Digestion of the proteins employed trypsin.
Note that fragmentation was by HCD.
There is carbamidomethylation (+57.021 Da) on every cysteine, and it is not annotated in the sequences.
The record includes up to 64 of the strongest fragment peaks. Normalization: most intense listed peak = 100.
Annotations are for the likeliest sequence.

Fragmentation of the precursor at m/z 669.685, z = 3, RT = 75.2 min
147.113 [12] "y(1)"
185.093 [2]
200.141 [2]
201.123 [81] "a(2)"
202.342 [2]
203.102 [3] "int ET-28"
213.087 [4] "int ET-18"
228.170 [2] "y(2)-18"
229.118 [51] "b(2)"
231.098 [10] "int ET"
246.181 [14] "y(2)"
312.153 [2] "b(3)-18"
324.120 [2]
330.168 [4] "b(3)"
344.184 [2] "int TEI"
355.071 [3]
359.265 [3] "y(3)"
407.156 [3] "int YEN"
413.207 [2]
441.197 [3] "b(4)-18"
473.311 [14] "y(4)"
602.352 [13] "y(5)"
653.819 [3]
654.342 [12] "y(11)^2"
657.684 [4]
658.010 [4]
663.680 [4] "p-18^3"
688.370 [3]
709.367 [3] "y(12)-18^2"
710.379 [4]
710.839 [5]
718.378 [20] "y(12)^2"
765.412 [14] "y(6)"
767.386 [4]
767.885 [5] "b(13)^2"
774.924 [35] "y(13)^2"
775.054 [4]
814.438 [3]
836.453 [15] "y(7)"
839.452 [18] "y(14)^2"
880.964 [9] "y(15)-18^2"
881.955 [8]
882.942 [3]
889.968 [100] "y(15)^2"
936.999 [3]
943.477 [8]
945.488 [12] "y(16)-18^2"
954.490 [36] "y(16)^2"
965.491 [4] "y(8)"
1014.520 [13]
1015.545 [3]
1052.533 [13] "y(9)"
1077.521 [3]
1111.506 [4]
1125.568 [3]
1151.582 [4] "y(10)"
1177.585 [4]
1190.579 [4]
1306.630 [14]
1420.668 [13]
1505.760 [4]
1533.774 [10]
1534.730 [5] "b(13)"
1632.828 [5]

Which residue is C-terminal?
It is lysine (K).

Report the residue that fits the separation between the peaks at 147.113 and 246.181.
Subtraction gives 99.068, which matches the residue mass of valine (V) (99.068).

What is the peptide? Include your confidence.
* VETEIQRVSEAYENLVK: near certain